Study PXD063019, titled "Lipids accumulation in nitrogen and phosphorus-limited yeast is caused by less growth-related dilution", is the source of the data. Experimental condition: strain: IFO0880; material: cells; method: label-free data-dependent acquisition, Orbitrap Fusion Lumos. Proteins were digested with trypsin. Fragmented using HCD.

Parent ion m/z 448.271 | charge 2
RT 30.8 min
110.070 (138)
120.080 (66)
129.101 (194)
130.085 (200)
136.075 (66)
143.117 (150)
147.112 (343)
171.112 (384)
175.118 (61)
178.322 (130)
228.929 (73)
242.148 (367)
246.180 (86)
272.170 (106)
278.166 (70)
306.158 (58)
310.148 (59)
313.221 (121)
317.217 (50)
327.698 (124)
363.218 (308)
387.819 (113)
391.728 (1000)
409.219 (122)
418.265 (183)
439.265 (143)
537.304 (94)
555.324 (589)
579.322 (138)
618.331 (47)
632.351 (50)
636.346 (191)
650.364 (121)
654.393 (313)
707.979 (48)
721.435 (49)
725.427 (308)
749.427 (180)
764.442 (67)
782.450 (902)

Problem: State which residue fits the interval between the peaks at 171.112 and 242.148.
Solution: Between the peaks lies a gap of 71.036, matching alanine (A), for which the residue mass is 71.037.

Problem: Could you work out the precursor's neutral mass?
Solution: The m/z less the proton mass (1.00728), all multiplied by 2, is 894.527 Da.

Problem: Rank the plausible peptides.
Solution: LGAVHTAVK
How sure: confident, 99%
Alternatives: nothing close

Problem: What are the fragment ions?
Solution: y8++ (391.728), y8 (782.450), y5 (555.324), b2 (171.112), b3 (242.148), y1 (147.112), y6 (654.393), y7++ (363.218), y7 (725.427), y1-NH3 (130.085), y1-H2O (129.101), y4 (418.265), b8 (749.427), a2 (143.117), prec-H2O++ (439.265), b6 (579.322), imm(H) (110.070), y6++ (327.698), int(AVHT) (409.219), b7 (650.364), y2 (246.180), y5++ (278.166), y8-H2O (764.442), int(HTA) (310.148), y3 (317.217), b7-H2O (632.351), a8 (721.435)

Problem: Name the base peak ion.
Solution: m/z 391.728 is y8++: the last 8 residues (GAVHTAVK), charge 2+.